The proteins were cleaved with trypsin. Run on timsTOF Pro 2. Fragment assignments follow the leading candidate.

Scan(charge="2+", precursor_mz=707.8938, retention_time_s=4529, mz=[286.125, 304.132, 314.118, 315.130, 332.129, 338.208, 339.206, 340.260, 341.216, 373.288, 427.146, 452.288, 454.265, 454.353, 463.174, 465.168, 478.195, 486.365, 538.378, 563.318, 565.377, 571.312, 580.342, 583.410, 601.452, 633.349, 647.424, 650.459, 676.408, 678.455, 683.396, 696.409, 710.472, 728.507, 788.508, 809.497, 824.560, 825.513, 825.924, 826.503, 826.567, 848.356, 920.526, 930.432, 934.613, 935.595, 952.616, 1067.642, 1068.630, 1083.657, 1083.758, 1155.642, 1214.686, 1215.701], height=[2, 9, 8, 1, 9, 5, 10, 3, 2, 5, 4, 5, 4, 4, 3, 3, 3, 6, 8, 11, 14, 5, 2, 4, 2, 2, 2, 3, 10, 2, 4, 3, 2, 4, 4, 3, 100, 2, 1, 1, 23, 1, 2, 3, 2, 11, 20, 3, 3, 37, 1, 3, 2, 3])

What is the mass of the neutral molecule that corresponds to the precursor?
Computed: 1413.773 Da. Method: (m/z − 1.00728) × 2.

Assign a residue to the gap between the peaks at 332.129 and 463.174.
A gap of 131.045 fits methionine (M), residue mass 131.040.

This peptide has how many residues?
Number of residues: 12.

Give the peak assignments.
ion	m/z
y3 +LLK	373.288
y4 +I	486.365
y7 +PQI	824.560
y8 +Q	952.616
y9 +M	1083.657
y10 +M	1214.686
b3 +(+42.01)-ASM	332.129
b4 +M	463.174
y6-NH3	710.472
y8-NH3	935.595
b3-H2O	314.118
a3	304.132
internal IIL	340.260
internal PQII	452.288
internal PQIILL	678.455

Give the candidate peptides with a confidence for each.
1. (+42.01)-ASMMQPQIILLK (99%)

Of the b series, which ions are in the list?
b3 and b4.